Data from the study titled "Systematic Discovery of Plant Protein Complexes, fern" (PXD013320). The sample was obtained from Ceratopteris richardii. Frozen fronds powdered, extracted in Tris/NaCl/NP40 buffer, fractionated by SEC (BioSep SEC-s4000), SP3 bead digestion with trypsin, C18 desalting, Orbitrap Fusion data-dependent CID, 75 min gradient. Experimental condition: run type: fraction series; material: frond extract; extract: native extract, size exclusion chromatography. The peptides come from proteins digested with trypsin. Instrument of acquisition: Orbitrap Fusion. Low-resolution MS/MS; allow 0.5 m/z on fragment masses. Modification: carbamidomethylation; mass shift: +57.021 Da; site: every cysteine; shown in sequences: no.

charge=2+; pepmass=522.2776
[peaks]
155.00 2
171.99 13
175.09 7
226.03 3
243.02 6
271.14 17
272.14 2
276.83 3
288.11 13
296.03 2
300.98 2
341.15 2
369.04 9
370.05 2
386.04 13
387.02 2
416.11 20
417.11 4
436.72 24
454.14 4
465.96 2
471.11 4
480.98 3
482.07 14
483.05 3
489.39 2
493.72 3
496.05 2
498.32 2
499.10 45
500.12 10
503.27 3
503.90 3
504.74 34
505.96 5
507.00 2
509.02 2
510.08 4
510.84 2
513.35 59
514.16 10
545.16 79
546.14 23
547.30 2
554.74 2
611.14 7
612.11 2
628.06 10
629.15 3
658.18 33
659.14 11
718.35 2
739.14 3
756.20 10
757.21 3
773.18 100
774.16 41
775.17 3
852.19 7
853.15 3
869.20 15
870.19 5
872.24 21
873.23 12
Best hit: GNVDIEQLR
Posterior probability: 99%
Other possibilities: n/a
PTMs: none
Theoretical neutral mass: 1042.5407 Da
Precursor error: -0.1 ppm
Share of listed intensity explained: 87%
Backbone bonds with an ion: 8 of 8
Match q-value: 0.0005
Neutral mass: 1042.541 Da
Ion assignments:
- y1, 175.09
- y2, 288.11
- y3, 416.11
- y4, 545.16
- y5, 658.18
- y6, 773.18
- y7, 872.24
- y7(2+), 436.72
- y8(2+), 493.72
- b2, 171.99
- b3, 271.14
- b4, 386.04
- b5, 499.10
- b6, 628.06
- b7, 756.20
- b8, 869.20
- b2-NH3, 155.00
- b4-NH3, 369.04
- b5-H2O, 480.98
- b5-NH3, 482.07
- b6-NH3, 611.14
- b7-NH3, 739.14
- b8-NH3, 852.19
- a3, 243.02
- a5, 471.11
- precursor-H2O(2+), 513.35
- b4-NH3+i, 370.05
- b4+i, 387.02
- y3+i, 417.11
- b5-NH3+i, 483.05
- b5+i, 500.12
- y4+i, 546.14
- b6-NH3+i, 612.11
- b6+i, 629.15
- y5+i, 659.14
- b7+i, 757.21
- y6+i, 774.16
- b8-NH3+i, 853.15
- b8+i, 870.19
- y7+i, 873.23